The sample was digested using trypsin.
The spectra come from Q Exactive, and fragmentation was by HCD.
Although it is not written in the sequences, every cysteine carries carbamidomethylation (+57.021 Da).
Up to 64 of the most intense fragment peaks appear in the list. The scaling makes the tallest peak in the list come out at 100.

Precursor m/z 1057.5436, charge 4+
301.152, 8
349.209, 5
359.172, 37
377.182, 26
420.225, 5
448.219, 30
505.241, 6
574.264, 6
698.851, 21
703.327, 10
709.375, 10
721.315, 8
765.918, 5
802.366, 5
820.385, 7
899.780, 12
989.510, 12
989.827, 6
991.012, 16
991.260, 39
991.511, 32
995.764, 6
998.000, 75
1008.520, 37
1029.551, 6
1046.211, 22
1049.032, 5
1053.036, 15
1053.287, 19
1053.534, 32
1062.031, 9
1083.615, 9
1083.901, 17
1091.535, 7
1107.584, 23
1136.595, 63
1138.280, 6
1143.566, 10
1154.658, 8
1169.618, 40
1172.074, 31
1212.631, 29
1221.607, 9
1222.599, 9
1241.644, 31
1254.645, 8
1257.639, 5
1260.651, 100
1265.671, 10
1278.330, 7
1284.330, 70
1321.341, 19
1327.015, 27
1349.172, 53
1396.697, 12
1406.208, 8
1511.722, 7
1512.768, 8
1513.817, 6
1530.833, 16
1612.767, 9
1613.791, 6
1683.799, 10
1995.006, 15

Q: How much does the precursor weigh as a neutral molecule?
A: The neutral mass is 4226.145 Da, from (m/z − 1.00728) × 4.

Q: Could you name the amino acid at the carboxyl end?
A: K, lysine.

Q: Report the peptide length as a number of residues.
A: 40 residues in total.

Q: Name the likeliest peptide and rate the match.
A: FTQAGSEVSALLGRIPSAVGYQPTLATDMGTMQERITTTK
Match probability: 99%

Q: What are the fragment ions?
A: 301.15 (internal TQA), 349.21 (y3), 359.17 (b3-18), 377.18 (b3), 420.23 (a4), 448.22 (b4), 505.24 (b5), 574.26 (b6-18), 698.85 (y12^2), 709.38 (b14^2), 721.32 (b7), 765.92 (b15^2), 802.37 (b8-18), 820.39 (b8), 899.78 (y25^3), 989.51 (y27^3), 998.00 (y18^2), 1008.52 (y28^3), 1046.21 (y29^3), 1053.29 (precursor-17^4), 1053.53 (precursor-17^4 13C), 1062.03 (y19^2), 1083.90 (y30^3), 1091.54 (b11), 1107.58 (y9), 1136.60 (y32^3), 1143.57 (y20^2), 1169.62 (y33^3), 1172.07 (y21^2), 1212.63 (y34^3), 1221.61 (y22^2), 1241.64 (y35^3), 1260.65 (y36^3), 1284.33 (y37^3), 1327.02 (y38^3), 1349.17 (y25^2), 1396.70 (y12), 1511.72 (y13), 1530.83 (b15), 1612.77 (y14), 1683.80 (y15), 1995.01 (y18)

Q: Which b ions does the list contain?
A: b3, b4, b5, b7, b8, b11, b14 and b15.

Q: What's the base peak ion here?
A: m/z 1260.651 is assigned as y36^3, that is, the last 36 residues (GSEVSALLGRIPSAVGYQPTLATDMGTMQERITTTK), charge 3+.

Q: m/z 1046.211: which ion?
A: The peak at m/z 1046.211 comes from y29^3, that is, the last 29 residues (LGRIPSAVGYQPTLATDMGTMQERITTTK), charge 3+.